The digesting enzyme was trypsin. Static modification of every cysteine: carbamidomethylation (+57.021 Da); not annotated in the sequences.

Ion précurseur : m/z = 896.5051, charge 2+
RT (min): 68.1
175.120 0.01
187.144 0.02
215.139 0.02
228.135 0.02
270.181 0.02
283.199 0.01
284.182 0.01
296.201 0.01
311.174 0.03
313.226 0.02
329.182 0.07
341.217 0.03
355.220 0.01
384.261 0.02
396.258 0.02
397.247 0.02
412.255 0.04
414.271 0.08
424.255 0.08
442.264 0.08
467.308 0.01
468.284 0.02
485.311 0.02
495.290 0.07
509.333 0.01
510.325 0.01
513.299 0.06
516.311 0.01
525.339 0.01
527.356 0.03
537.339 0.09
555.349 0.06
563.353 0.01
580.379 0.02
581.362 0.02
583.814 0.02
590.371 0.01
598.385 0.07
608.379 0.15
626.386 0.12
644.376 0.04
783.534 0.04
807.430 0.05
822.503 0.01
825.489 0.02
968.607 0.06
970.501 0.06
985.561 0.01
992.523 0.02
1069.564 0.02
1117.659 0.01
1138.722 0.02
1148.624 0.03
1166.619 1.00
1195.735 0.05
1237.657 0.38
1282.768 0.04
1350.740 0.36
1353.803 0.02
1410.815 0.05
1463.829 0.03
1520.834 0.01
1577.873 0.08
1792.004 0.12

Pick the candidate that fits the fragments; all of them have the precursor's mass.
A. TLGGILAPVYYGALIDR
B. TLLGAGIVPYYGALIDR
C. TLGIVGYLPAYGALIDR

Pick A, TLGGILAPVYYGALIDR.

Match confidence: 99%
Interpreted peaks: y10 (1166.619) | y11 (1237.657) | y12 (1350.740) | b7-H2O (608.379) | precursor (1792.004) | b7 (626.386) | b6-H2O (537.339) | b5-H2O (424.255) | b5 (442.264) | y15 (1577.873) | a5 (414.271) | b4 (329.182) | y8 (970.501) | b6 (555.349) | y7 (807.430) | y6 (644.376) | a6 (527.356) | internal LGGI (341.217) | b4-H2O (311.174) | y13 (1463.829) | b11 (1148.624) | y9 (1069.564) | y10^2+ (583.814) | internal LGG (228.135) | b2 (215.139) | a2 (187.144) | b9 (822.503) | y14 (1520.834) | y4 (516.311) | y1 (175.120) | b10 (985.561)